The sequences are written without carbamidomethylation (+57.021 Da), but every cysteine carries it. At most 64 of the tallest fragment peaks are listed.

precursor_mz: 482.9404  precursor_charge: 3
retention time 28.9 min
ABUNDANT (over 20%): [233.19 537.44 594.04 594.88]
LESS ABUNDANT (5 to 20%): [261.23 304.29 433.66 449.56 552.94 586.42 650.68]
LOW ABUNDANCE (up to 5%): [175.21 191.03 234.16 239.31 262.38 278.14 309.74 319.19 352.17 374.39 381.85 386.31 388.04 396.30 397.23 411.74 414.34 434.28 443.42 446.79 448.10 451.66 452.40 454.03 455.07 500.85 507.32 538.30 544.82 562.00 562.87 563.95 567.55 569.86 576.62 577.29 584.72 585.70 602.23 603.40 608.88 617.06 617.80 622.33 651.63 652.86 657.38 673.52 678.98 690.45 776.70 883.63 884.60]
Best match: FLLINRKEEER
How sure: confident
Chemical formula: C64H107N19O19
Calculated mass: 1445.7991 Da
Explained intensity: 54%
Measured neutral mass: 1445.799 Da
Assignments:
- y1, 175.21
- a2, 233.19
- b2, 261.23
- y2, 304.29
- b3, 374.39
- b7 2+, 443.42
- y8 2+, 537.44
- y9 2+, 594.04
- y10 2+, 650.68
- y5, 690.45

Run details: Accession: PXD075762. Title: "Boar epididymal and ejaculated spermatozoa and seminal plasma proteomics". The sample analysed here came from Sus scrofa domesticus. The sample: strain: Pietrain; material: epididymal spermatozoa; health: mature fertile; fraction: gel band 19; extract: SDS extraction, SDS-PAGE in-gel tryptic digest. For digestion, trypsin was used. Instrument used: LTQ Orbitrap Velos. Fragmentation used: CID. Low-resolution MS/MS; allow 0.5 m/z on fragment masses.